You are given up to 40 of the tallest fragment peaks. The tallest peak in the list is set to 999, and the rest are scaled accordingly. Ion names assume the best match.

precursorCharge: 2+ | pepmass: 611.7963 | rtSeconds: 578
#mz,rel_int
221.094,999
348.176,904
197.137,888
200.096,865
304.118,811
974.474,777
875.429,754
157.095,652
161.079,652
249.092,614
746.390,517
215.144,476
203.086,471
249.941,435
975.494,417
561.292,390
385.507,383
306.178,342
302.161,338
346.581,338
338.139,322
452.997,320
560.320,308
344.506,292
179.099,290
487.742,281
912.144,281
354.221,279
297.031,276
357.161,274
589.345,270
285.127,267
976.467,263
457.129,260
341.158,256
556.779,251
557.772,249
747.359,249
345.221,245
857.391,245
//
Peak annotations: 221.094 (a2) | 249.092 (b2) | 345.221 (y3) | 487.742 (y9^2) | 560.320 (y5) | 746.390 (y7) | 875.429 (y8) | 974.474 (y9)
ID: M[Oxidation]TVEADTNGLR
How sure: 98%
Not ruled out: none in contention
Formula: C48H83N15O20S
Mass error: +9.9 ppm
Explained intensity: 26%
Bonds covered: 5 of 10
Observed mass: 1221.578 Da
Order taken from the database: M1-T2, A5-D6, T7-N8, G9-R11

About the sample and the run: The peptides come from proteins digested with trypsin.